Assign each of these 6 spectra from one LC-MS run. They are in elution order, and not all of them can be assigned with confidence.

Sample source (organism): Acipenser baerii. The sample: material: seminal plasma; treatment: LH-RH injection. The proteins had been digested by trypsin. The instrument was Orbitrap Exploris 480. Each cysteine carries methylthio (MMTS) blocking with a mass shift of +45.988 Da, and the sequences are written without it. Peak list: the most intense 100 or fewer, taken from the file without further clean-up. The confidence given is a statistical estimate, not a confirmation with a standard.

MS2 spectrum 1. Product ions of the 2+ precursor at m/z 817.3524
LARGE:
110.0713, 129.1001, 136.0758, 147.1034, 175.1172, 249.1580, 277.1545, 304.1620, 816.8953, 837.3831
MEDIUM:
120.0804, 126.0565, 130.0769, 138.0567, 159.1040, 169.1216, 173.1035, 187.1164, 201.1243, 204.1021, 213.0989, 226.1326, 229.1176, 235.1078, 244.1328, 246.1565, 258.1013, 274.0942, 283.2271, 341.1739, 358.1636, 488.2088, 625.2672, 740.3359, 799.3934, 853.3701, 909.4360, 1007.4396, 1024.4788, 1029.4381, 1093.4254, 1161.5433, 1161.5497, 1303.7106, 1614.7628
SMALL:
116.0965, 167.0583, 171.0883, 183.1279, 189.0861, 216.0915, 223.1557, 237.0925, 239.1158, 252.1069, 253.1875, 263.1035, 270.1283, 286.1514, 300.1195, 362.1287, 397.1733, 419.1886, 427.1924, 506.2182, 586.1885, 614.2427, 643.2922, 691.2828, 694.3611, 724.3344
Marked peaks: y1 +R 175.1172, y2 +E 304.1620, y3 +D 419.1886, y4 +S 506.2182, y5 +H 643.2922, b2 +KD 244.1328, y2-18 286.1514, y4-18 488.2088, y5-18 625.2672, y6-18 724.3344, y7-18 853.3701, y7-18^2 427.1924, int. EEV 358.1636, imm H 110.0713
Best match: KDTDSSEEVHSDER 0.80

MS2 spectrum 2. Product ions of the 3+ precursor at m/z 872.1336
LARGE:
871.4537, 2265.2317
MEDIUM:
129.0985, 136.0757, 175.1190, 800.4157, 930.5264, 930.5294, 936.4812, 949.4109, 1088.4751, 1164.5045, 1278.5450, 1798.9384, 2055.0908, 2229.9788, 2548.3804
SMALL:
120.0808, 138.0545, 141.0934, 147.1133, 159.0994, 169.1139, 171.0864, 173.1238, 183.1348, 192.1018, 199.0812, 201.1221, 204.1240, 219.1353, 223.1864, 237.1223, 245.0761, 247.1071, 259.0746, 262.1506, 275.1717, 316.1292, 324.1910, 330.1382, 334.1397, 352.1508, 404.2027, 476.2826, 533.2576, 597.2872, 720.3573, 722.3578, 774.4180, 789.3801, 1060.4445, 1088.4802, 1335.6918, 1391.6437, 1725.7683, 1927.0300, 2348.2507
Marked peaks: y1 +R 175.1190, y8 930.5264, y16 1798.9384, y17 +K 1927.0300, y19 +GA 2055.0908, y21 +PI 2265.2317, b2 +VT 201.1221, y22-64 2348.2507, imm F 120.0808
Best match: VTM(+15.99)PIGAKPWVANVSDPQFVAGRR isolated at M+2 0.90

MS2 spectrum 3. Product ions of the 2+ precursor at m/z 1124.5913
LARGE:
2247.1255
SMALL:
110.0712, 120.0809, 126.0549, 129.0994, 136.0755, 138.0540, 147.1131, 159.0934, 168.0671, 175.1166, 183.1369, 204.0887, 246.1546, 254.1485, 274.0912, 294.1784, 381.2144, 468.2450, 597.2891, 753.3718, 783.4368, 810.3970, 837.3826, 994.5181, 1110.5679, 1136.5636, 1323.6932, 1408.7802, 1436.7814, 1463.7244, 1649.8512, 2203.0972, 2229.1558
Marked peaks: y1 +K 147.1131, y2 +F 294.1784, y3 +S 381.2144, y4 +S 468.2450, y5 +E 597.2891, y7 +GV 753.3718, y8 +G 810.3970, y10 +AI 994.5181, y15 1463.7244, b7 783.4368, b10 +PTE 1110.5679, b13 +AAA 1323.6932, b14 +I 1436.7814, a14 1408.7802, imm F 120.0809
Best match: LSPLTRDPTEAAAIGGVESSFK isolated at M+2 0.99

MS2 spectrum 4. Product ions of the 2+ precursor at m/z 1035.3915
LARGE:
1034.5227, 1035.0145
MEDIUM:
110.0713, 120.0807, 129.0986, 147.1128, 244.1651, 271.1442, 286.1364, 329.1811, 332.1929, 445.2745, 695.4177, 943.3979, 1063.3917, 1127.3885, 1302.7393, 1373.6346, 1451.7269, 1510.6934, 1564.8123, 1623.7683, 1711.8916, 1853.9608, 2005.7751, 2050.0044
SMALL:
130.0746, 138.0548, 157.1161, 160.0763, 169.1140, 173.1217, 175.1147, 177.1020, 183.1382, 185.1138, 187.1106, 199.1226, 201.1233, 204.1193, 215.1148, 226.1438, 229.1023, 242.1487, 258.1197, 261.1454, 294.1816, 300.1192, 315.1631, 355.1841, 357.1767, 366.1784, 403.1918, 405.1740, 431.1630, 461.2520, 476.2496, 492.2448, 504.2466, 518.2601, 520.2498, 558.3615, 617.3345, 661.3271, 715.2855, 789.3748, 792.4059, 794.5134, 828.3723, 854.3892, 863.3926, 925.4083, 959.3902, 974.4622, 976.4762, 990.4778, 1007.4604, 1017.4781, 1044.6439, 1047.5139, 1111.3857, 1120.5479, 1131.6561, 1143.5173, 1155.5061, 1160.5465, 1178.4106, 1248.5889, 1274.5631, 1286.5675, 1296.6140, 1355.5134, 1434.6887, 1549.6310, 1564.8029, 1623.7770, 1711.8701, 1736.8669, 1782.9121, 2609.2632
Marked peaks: y1 +K 147.1128, y2 +P 244.1651, y4 +M(+15.99)E 520.2498, y9 1127.3885, y11 +LD 1355.5134, b3 +SPD 300.1192, b4 +M 431.1630, b6 +FH 715.2855, b7 +L 828.3723, b8 +D 943.3979, y9-64 1063.3917, y10-64 1178.4106, imm H 110.0713, imm F 120.0807
Best match: SPDMFHLDPDMCDM(+15.99)EPK 0.55; or SPDMFHLDPDM(+15.99)CDMEPK 0.40

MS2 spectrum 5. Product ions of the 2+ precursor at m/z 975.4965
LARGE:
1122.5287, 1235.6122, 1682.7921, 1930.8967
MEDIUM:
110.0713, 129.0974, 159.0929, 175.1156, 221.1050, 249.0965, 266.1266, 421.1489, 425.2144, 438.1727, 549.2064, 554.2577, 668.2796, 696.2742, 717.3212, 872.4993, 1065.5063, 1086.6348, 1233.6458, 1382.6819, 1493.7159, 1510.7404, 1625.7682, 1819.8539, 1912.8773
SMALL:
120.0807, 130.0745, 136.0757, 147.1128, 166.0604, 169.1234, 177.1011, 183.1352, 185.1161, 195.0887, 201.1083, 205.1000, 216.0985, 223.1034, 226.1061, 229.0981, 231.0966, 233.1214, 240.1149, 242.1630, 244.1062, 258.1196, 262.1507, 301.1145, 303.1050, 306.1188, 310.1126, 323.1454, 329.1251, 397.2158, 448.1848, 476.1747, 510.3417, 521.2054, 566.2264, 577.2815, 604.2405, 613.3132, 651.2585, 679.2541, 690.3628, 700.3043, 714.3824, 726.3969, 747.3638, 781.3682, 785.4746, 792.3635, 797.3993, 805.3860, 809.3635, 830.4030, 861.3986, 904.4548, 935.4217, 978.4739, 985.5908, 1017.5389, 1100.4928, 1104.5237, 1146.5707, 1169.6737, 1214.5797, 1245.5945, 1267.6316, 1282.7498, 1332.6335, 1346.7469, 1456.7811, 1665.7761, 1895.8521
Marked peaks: y1 +K 147.1128, y4 +HLL 510.3417, y7 +AGF 785.4746, y8 +S 872.4993, y9 +I 985.5908, y10 +T 1086.6348, y11 +M(+15.99) 1233.6458, y12 +L 1346.7469, b4 476.1747, b5 +Q 604.2405, b6 +L 717.3212, y11-64 1169.6737, y12-64 1282.7498, y13-18 1456.7811, b3-18 329.1251, b6-17 700.3043, a2 205.1000, a4 448.1848, imm H 110.0713, imm F 120.0807
Best match: MTNEQLM(+15.99)TISAGFHLLK 0.90

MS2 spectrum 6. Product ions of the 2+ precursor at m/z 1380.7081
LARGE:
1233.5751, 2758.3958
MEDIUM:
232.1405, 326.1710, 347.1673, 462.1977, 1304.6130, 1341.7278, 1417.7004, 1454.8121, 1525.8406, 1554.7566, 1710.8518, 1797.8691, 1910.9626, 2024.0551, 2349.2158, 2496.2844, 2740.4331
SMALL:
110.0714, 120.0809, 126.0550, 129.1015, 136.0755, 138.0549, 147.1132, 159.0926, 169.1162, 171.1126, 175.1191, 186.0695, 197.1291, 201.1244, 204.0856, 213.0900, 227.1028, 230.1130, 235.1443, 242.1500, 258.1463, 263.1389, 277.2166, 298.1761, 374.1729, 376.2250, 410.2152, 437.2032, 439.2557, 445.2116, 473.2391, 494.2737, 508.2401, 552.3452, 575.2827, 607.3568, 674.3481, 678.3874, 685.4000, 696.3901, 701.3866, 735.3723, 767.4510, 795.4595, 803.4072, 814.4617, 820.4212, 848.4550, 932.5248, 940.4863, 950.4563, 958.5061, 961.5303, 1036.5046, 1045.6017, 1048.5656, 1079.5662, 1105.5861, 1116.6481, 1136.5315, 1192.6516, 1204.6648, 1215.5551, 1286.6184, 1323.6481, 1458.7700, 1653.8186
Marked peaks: y1 +R 175.1191, y2 +G 232.1405, y3 +D 347.1673, y4 +N(+0.98) 462.1977, y5 +L 575.2827, y6 +V 674.3481, y8 +FE 950.4563, y10 +GE 1136.5315, y11 +P 1233.5751, y12 +A 1304.6130, y13 +L 1417.7004, y14 +H 1554.7566, y15 +V 1653.8186, y16 +G 1710.8518, y17 +S 1797.8691, y18 +L 1910.9626, y19 +L 2024.0551, y22 +PEV 2349.2158, y23 +F 2496.2844, b2 +YV 263.1389, b6 735.3723, b7 +L 848.4550, b8 +L 961.5303, b9 +S 1048.5656, b10 +G 1105.5861, b11 +V 1204.6648, b12 +H 1341.7278, b13 +L 1454.8121, b14 +A 1525.8406, y11-18 1215.5551, y12-18 1286.6184, a2 235.1443, precursor 2758.3958, int. LS 201.1244, int. PE 227.1028, int. LSG 258.1463, int. PEV 326.1710, int. FPE 374.1729, int. PEVL 439.2557, int. VFPE 473.2391, imm H 110.0714, imm F 120.0809, imm Y 136.0755
Best match: YVFPEVLLSGVHLAPGEFEVLN(+0.98)DGR isolated at M+2 0.90